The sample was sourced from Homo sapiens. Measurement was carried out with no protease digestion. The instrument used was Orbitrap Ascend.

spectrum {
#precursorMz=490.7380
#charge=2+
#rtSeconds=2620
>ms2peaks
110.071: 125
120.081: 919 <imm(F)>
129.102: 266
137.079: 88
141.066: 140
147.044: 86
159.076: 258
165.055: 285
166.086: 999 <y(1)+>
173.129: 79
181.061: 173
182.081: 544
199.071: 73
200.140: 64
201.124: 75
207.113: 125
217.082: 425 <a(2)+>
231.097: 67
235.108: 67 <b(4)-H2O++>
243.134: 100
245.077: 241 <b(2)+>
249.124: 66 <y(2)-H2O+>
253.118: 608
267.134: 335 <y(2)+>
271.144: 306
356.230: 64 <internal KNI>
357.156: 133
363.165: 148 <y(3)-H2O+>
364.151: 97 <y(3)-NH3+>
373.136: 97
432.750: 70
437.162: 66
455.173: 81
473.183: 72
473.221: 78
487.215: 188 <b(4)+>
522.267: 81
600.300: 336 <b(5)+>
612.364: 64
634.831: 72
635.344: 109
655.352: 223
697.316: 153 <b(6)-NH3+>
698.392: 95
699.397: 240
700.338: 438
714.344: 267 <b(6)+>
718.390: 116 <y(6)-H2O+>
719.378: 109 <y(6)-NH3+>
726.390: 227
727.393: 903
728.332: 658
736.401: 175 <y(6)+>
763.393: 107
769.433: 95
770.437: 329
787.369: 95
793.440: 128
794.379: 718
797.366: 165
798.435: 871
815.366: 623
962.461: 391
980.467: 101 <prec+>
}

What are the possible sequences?
DEKNINTF 0.99

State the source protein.
Proliferation marker protein Ki-67 (MKI67, P46013), residues 2396 to 2403.

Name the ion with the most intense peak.
Ion y(1)+ is the peak at m/z 166.086: the last residue (F), charge 1+.